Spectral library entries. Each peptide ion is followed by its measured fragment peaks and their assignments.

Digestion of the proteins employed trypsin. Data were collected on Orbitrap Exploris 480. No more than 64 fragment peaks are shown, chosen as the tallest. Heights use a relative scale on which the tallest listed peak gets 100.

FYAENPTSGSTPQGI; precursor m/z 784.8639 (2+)
101.071 | 9.8 "imm Q"
102.055 | 3.9 "imm E"
110.071 | 5.2
115.086 | 31.1
120.080 | 19.5 "imm F"
129.102 | 19.9
132.101 | 14.1 "y1"
136.075 | 23.0 "imm Y"
143.117 | 20.2
147.112 | 5.1
171.112 | 7.3 "y2-18"
189.123 | 20.5 "y2"
198.123 | 14.8 "int. PQ-28"
199.106 | 6.2 "int. PT"
201.086 | 8.3 "int. AE"
212.103 | 4.5 "int. NP"
217.097 | 4.1
226.118 | 94.9 "int. PQ"
235.105 | 5.1 "int. YA"
244.093 | 5.0 "int. EN"
268.129 | 4.9
283.142 | 57.1 "a2"
299.171 | 13.4 "y3-18"
300.154 | 6.1 "y3-17"
309.157 | 4.0 "int. TPQ-18"
311.138 | 30.9 "b2"
315.129 | 19.9 "int. AEN"
317.181 | 11.8 "y3"
325.152 | 4.4
327.166 | 7.7 "int. TPQ"
337.154 | 4.1
343.161 | 4.9 "int. PTSG"
363.129 | 5.5
364.148 | 6.9 "int. YAE"
382.175 | 16.8 "b3"
396.226 | 5.7 "y4-18"
397.207 | 30.0 "y4-17"
412.181 | 6.1 "int. AENP"
414.233 | 100.0 "y4"
478.193 | 7.3 "int. YAEN"
483.222 | 3.8 "a4"
495.218 | 11.9
511.213 | 7.8 "b4"
513.230 | 12.3
514.227 | 4.2
515.283 | 11.4 "y5"
531.235 | 4.6 "int. PTSGST"
580.239 | 8.4
597.264 | 5.2 "a5"
608.234 | 6.9 "b5-17"
625.258 | 12.6 "b5"
627.273 | 6.4
756.334 | 5.0
806.340 | 4.0 "b7-17"
813.370 | 4.6
823.365 | 4.6 "b7"
908.444 | 4.5
909.429 | 4.3
910.394 | 4.6 "b8"
944.466 | 11.8 "y10"
967.405 | 4.2 "b9"
1119.476 | 3.8
1120.457 | 4.8
1137.487 | 6.1 "b11-18"
Certainty: 99%

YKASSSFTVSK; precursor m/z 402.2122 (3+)
101.107 | 2.6 "imm K"
102.055 | 3.0
105.066 | 2.9
110.071 | 11.0
119.049 | 2.9
120.081 | 100.0 "imm F"
129.102 | 76.6 "y1-18"
130.086 | 12.0 "y1-17"
131.081 | 3.5 "int. AS-28"
136.076 | 67.6 "imm Y"
147.113 | 22.5 "y1"
153.102 | 2.4
157.061 | 3.2
159.076 | 4.4 "int. AS"
169.061 | 11.5
171.113 | 5.0
173.128 | 14.4 "int. TV-28"
174.056 | 2.4
175.119 | 10.9
201.124 | 6.4 "int. TV"
207.113 | 18.1
216.134 | 15.1 "y2-18"
226.248 | 2.4
231.114 | 2.9
234.144 | 54.7 "y2"
244.165 | 3.6
247.146 | 2.6
249.126 | 3.2
249.160 | 7.3
270.145 | 2.3
272.132 | 3.3
276.168 | 3.9
292.166 | 3.3 "b2"
306.653 | 6.2
315.167 | 2.5
322.189 | 2.9
333.214 | 14.5 "y3"
338.181 | 3.0
344.161 | 2.4
354.179 | 2.3
363.198 | 4.6 "b3"
389.255 | 3.6
405.215 | 3.0
420.200 | 5.1
420.710 | 3.0
432.219 | 2.7 "b4-18"
434.261 | 27.1 "y4"
461.232 | 2.7
464.220 | 3.2
475.239 | 7.2
476.231 | 5.7
485.224 | 3.0
488.247 | 4.6
490.300 | 3.2
502.229 | 2.3
537.265 | 2.8 "b5"
549.245 | 5.3
563.316 | 4.4 "y5-18"
581.327 | 7.6 "y5"
612.297 | 4.0
624.302 | 6.3 "b6"
626.300 | 2.5
712.306 | 20.0
840.424 | 3.1
Certainty: 99%

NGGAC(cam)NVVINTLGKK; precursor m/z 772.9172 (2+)
120.080 | 6.3
127.086 | 10.2
129.065 | 5.5 "int. GA"
129.102 | 26.7 "y1-18"
133.043 | 14.4 "imm C(cam)"
147.112 | 12.1 "y1"
155.081 | 9.7
171.076 | 14.3
172.071 | 32.5 "b2"
175.119 | 7.2
186.088 | 10.1 "int. GGA"
186.123 | 14.8 "int. GK"
187.071 | 6.4
228.134 | 6.1 "int. IN"
229.092 | 56.1 "b3"
255.107 | 5.5
275.081 | 9.6 "int. C(cam)N"
275.207 | 5.1 "y2"
283.102 | 9.0 "b4-17"
300.129 | 25.8 "b4"
311.170 | 5.7 "int. INT-18"
329.182 | 9.5 "int. INT"
332.228 | 25.6 "y3"
374.149 | 9.5 "int. C(cam)NV"
443.132 | 7.9 "b5-17"
445.311 | 10.3 "y4"
460.160 | 5.7 "b5"
466.164 | 5.1
540.151 | 9.8
546.362 | 13.7 "y5"
557.174 | 7.4 "b6-17"
559.226 | 5.1
601.831 | 5.4
623.354 | 10.9 "y11^2+"
639.211 | 7.9
656.244 | 17.5 "b7-17"
660.403 | 36.8 "y6"
673.271 | 14.8 "b7"
687.387 | 6.7
715.889 | 10.1 "y14^2+"
720.880 | 6.9
730.384 | 9.4
741.353 | 8.6
752.445 | 6.8
755.311 | 11.5 "b8-17"
755.889 | 6.0
763.886 | 10.9
764.394 | 16.7 "p-17^2+"
776.869 | 4.9
784.886 | 15.9
785.383 | 20.6
809.463 | 6.9
872.555 | 100.0 "y8"
882.545 | 5.9
916.446 | 6.5
971.622 | 32.9 "y9"
977.550 | 19.3
1034.567 | 14.1
1068.636 | 5.6 "y10-17"
1085.663 | 39.7 "y10"
1115.545 | 11.4
1228.653 | 6.2
1245.693 | 38.9 "y11"
1316.729 | 7.3 "y12"
Certainty: 99%

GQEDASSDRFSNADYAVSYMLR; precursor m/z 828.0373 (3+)
101.071 | 8.2 "imm Q"
102.055 | 6.1 "imm E"
110.071 | 6.4
120.081 | 10.2 "imm F"
129.066 | 27.1
129.102 | 14.1
136.076 | 51.0 "imm Y"
141.066 | 14.3
143.118 | 4.1
152.034 | 13.8
158.092 | 10.8 "a2"
169.061 | 61.4 "b2-17"
175.119 | 26.5 "y1"
186.087 | 100.0 "b2"
226.254 | 6.2
235.108 | 4.5 "int. FS"
241.081 | 7.5
251.102 | 6.6 "int. SY"
251.151 | 5.5
270.108 | 4.5
271.177 | 5.7 "y2-17"
288.203 | 5.0 "y2"
298.103 | 14.4 "b3-17"
315.130 | 10.1 "b3"
356.105 | 4.4
402.218 | 4.8 "y3-17"
413.130 | 5.9 "b4-17"
419.243 | 7.4 "y3"
430.158 | 4.1 "b4"
501.191 | 4.4 "b5"
582.311 | 14.5 "y4"
669.339 | 74.3 "y5"
768.407 | 65.4 "y6"
839.444 | 57.7 "y7"
846.911 | 17.3 "y14^2+"
865.379 | 4.8
893.374 | 8.6
904.423 | 6.5 "y15^2+"
947.943 | 22.1 "y16^2+"
980.404 | 17.4
982.440 | 4.9
991.457 | 46.9 "y17^2+"
1002.507 | 50.1 "y8"
1017.981 | 4.7
1018.473 | 7.8
1026.978 | 55.6 "y18^2+"
1051.445 | 12.6
1075.505 | 4.5
1075.982 | 8.3 "y19-17^2+"
1076.468 | 7.1
1084.495 | 63.9 "y19^2+"
1085.972 | 16.3
1117.533 | 25.9 "y9"
1140.010 | 17.3 "y20-18^2+"
1149.009 | 79.1 "y20^2+"
1166.471 | 10.8
1180.494 | 6.0 "b11"
1181.481 | 4.1
1188.570 | 9.5 "y10"
1277.512 | 5.1 "b12-17"
1295.515 | 15.6
1302.612 | 5.8 "y11"
1464.588 | 4.1
1480.592 | 9.9 "b14"
Certainty: 99%

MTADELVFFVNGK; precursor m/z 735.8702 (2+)
101.070 | 15.4
104.053 | 28.1 "imm M"
116.070 | 10.3
120.080 | 43.2 "imm F"
129.102 | 39.1 "y1-18"
136.075 | 100.0
143.118 | 8.7
147.112 | 36.6 "y1"
155.081 | 8.7
159.091 | 16.0
160.079 | 48.4
175.119 | 22.6
183.149 | 10.9
187.071 | 9.1
189.087 | 9.4
201.122 | 14.2
204.134 | 12.7 "y2"
205.100 | 32.6 "a2"
212.102 | 10.5
213.086 | 21.2
215.083 | 20.7 "b2-18"
219.112 | 9.3
219.148 | 9.3
226.266 | 14.0
233.095 | 26.2 "b2"
245.076 | 9.4
246.181 | 41.8
247.142 | 10.8
272.123 | 43.2
286.121 | 9.9 "b3-18"
288.118 | 10.0 "int. TAD"
301.151 | 12.1 "y3-17"
316.116 | 9.7 "int. ADE"
318.179 | 47.0 "y3"
320.124 | 9.5
343.160 | 84.2
358.159 | 10.1 "int. DEL"
374.170 | 8.8
376.149 | 17.0
391.162 | 9.2
393.249 | 44.3
397.209 | 13.6 "y7-17^2+"
417.245 | 18.4 "y4"
419.189 | 9.5
442.228 | 8.6
445.208 | 11.4
462.232 | 29.9
464.286 | 25.4
472.215 | 19.0
489.257 | 16.5
490.228 | 76.4
544.278 | 9.6
561.301 | 13.9
563.355 | 42.4
564.308 | 20.0 "y5"
589.300 | 20.5
618.299 | 18.2
711.382 | 38.3 "y6"
717.365 | 22.9
788.401 | 48.9
810.453 | 22.6 "y7"
923.535 | 13.4 "y8"
1167.591 | 11.1 "y10"
1238.650 | 13.7 "y11"
Certainty: 99%